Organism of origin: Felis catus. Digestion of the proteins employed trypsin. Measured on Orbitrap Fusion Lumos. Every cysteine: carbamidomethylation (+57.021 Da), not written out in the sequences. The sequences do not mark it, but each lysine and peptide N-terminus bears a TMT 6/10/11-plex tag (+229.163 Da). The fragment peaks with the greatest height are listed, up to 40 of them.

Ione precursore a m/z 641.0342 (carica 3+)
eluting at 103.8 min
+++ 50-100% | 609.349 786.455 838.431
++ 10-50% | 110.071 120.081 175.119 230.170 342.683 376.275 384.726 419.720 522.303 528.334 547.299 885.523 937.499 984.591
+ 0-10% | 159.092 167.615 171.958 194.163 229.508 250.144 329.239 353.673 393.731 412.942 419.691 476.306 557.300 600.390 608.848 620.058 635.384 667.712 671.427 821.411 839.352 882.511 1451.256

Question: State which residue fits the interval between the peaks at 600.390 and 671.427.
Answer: They sit 71.037 apart, and that matches alanine (A) (residue mass 71.037).

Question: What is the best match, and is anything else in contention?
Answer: VLGTADVVVPGHGAPFR (confidence 99%)

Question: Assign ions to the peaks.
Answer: 786.455 = b6, 838.431 = y8, 885.523 = b7, 984.591 = b8, 419.720 = y8++, 230.170 = whole tag, 547.299 = y5, 110.071 = H immonium, 120.081 = F immonium, 175.119 = y1, 342.683 = y6++, 937.499 = y9, 600.390 = b4, 821.411 = y8-NH3, 671.427 = b5, 329.239 = b1

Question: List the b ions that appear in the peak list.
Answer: b1, b4, b5, b6, b7 and b8.

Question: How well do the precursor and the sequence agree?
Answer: The calculated m/z is 641.0334, so the error is +1.2 ppm.